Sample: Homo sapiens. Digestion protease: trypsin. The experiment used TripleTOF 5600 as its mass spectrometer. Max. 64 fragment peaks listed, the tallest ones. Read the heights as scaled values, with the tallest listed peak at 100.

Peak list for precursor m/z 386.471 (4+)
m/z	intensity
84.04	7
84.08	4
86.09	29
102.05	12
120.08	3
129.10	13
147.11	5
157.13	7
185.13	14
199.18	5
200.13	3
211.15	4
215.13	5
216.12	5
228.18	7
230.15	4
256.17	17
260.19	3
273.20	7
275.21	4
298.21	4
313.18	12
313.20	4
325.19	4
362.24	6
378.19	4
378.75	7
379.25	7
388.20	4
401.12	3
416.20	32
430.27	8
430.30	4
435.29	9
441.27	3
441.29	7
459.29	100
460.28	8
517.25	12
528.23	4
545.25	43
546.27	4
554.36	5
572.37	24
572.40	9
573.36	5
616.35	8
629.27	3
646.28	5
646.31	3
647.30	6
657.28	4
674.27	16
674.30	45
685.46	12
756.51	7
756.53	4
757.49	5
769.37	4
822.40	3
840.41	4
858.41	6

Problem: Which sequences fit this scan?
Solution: {"RVC[Carbamidomethyl]EEIAIIPSKK": 0.99}

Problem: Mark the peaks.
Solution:
y4 459.29
b5 674.30
b4 545.25
b3 416.20
imm. L/I 86.09
y5 572.37
b2 256.17
IA internal 185.13
y6 685.46
a4 517.25
y8(2+) 435.29
y7 756.51
y4-18 441.29
y7(2+) 378.75
y3 362.24
b7 858.41
y5-18 554.36
y1 147.11
y4(2+) 230.15
b7-18 840.41
imm. K-17 84.08
b4-17 528.23
b6-18 769.37
y2 275.21
IAI internal 298.21
b2-17(2+) 120.08

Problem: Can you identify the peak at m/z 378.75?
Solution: m/z 378.75 is labelled y7(2+), which refers to the last 7 residues (AIIPSKK), charge 2+.

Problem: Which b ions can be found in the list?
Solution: b2, b3, b4, b5 and b7.

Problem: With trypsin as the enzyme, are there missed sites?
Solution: 2 skipped, after R1 and K12.

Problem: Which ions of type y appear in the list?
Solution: y1, y2, y3, y4, y5, y6, y7 and y8.